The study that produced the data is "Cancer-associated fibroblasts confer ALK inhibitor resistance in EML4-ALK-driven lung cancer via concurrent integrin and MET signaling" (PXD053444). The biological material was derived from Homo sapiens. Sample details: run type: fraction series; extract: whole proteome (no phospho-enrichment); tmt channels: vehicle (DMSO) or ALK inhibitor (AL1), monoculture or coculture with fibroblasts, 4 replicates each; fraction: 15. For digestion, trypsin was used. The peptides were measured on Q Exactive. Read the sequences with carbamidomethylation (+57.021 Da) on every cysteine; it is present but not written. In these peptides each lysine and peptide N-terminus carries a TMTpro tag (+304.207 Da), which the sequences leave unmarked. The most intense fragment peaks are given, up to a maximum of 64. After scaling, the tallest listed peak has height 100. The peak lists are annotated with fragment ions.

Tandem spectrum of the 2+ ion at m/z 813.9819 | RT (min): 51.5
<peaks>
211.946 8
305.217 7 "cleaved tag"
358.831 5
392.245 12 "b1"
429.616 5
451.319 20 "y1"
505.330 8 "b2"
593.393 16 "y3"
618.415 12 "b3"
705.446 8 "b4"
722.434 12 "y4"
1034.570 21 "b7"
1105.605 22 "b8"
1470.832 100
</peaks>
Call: SLLSAEEAAK
How sure: confident, 99%
Close rivals: none in contention
Modifications: only the fixed ones | Formula: C59[13C]14H125N13[15N]4O23 | Calculated mass: 1625.9485 Da | Error: +0.4 ppm | Protein match: Staphylococcal nuclease domain-containing protein 1 (SND1, Q7KZF4) | Location: 642-651 | Neutral mass: 1625.949 Da